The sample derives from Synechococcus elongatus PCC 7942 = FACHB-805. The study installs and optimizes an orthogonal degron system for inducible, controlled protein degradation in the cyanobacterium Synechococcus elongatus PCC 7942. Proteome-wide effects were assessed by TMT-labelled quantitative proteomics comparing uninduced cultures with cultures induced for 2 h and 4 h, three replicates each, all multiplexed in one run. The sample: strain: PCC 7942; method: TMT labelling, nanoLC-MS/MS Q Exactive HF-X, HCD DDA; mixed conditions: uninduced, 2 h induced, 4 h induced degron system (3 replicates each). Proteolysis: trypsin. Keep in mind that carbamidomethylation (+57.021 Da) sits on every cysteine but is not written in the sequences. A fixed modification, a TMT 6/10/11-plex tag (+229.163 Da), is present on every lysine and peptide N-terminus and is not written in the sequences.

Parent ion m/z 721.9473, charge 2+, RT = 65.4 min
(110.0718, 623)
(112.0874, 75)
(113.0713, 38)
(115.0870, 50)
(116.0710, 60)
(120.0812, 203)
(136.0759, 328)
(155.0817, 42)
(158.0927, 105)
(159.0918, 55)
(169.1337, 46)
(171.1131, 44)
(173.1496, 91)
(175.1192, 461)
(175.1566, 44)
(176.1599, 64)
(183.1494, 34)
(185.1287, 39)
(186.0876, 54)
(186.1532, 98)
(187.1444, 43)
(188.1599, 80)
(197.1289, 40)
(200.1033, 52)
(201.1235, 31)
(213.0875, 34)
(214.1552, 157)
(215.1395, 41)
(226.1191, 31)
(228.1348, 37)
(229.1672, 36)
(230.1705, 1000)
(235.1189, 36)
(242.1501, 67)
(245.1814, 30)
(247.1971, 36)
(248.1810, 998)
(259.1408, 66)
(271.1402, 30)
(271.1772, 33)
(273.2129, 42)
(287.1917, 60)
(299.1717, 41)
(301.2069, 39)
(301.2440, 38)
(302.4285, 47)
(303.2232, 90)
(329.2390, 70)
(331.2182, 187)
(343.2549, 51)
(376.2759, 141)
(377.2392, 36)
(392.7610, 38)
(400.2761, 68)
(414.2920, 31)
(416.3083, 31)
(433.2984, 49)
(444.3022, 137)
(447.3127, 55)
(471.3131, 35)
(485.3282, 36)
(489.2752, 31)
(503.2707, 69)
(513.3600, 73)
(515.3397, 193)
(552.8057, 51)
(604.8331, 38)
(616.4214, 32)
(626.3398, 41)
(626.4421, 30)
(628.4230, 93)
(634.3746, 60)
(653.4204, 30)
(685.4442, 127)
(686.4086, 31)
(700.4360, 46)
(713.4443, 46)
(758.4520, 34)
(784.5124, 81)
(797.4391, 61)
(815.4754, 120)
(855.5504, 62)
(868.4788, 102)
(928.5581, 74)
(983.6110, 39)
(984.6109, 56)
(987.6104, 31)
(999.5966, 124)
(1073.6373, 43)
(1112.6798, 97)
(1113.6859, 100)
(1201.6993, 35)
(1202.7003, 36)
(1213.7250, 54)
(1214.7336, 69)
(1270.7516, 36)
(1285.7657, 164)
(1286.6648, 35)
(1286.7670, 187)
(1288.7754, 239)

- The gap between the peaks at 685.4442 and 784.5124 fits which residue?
  The separation is 99.0682, consistent with valine (V) at residue mass 99.0684.

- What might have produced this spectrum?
  1) TIAIGVAQALTR (99%)

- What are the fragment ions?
  intact tag: 230.1705
y1: 175.1192
b3: 515.3397
b1: 331.2182
b2: 444.3022
b5: 685.4442
y10: 999.5966
y8: 815.4754
y1-NH3: 158.0927
y11 isotope: 1113.6859
y11: 1112.6798
b4: 628.4230
a1: 303.2232
b6: 784.5124
R-NH3 immonium: 112.0874
y9: 928.5581
internal AIG: 242.1501
y2-NH3: 259.1408
b7: 855.5504
internal VAQ: 299.1717
b8: 983.6110
internal GVA: 228.1348
y7: 758.4520
a2: 416.3083
internal AQA: 271.1402

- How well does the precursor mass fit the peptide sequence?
  The deviation from the calculated m/z of 721.9483 is -1.3 ppm.